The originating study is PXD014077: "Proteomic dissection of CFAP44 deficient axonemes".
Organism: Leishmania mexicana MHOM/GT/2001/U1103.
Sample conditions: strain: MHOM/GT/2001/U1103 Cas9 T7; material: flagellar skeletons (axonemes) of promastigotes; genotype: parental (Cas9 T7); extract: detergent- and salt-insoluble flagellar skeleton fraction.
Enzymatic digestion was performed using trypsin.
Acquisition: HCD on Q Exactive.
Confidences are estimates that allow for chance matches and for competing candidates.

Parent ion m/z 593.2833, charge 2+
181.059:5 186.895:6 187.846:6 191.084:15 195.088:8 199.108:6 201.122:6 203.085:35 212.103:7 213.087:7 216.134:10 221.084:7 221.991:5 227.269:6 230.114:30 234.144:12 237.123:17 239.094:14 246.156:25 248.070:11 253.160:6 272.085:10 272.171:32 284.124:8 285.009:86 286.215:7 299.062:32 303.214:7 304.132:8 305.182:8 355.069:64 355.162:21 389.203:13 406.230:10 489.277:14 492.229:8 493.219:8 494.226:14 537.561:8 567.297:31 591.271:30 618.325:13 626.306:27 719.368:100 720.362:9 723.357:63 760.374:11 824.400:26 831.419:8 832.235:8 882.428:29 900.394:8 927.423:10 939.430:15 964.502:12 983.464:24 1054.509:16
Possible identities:
  MATYTEGERK 99%
Explained intensity: 21%
Precursor neutral mass: 1184.552 Da
Residues the ladder does not order: G7-E8, R9-K10
Peak assignments: 203.085 is b2; 303.214 is y2; 304.132 is b3; 489.277 is y4; 618.325 is y5; 719.368 is y6; 882.428 is y7; 1054.509 is y9